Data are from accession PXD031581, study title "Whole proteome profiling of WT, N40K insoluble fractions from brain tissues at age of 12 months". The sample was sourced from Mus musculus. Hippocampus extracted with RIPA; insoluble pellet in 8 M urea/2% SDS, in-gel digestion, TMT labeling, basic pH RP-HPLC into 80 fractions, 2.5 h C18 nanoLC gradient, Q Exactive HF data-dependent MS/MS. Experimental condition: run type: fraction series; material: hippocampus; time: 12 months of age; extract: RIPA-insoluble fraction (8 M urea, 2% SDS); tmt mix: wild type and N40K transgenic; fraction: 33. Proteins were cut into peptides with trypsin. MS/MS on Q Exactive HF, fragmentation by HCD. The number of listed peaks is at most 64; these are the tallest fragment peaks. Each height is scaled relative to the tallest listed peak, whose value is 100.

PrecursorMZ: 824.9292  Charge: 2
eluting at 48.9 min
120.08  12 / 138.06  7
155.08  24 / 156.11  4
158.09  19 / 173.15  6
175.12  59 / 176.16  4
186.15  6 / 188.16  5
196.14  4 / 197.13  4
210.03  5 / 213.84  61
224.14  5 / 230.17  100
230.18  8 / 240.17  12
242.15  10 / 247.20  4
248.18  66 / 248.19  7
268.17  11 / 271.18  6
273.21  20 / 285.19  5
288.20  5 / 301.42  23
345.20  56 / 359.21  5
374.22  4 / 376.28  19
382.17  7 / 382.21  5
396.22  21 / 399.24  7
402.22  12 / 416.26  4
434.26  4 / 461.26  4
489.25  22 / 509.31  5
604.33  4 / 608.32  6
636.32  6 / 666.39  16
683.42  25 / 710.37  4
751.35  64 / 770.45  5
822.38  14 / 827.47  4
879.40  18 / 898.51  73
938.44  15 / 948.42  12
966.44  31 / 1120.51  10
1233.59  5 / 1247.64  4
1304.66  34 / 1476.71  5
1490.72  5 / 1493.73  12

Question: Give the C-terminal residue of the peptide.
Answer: R = arginine.

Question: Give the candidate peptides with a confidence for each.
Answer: [TMT6plex]-DGSFDAGSPGLQLR, very strong

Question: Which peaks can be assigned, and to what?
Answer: F immonium = 120.08; internal PG = 155.08; y1-NH3 = 158.09; y1 = 175.12; whole tag = 230.17; internal LQ = 242.15; internal PGL = 268.17; y2-NH3 = 271.18; y2 = 288.20; b1 = 345.20; a2 = 374.22; internal PGLQ = 396.22; y3-NH3 = 399.24; b2 = 402.22; y3 = 416.26; a3 = 461.26; b3 = 489.25; internal PGLQL = 509.31; a4 = 608.32; b4 = 636.32; y6-NH3 = 666.39; y6 = 683.42; b5 = 751.35; y7 = 770.45; b6 = 822.38; y8 = 827.47; b7 = 879.40; y9 = 898.51; a8 = 938.44; b8-H2O = 948.42; b8 = 966.44; b10 = 1120.51; b11 = 1233.59; y12 = 1247.64; y13 = 1304.66

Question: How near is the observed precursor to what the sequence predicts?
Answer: Expected m/z 824.9282; deviation +1.2 ppm.

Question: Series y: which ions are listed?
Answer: y1, y2, y3, y6, y7, y8, y9, y12 and y13.

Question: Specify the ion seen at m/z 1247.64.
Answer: At m/z 1247.64 the ion is y12, which denotes the last 12 residues (SFDAGSPGLQLR), charge 1+.

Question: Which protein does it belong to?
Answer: Nephrocystin-4 (Nphp4, P59240), residues 708 to 721.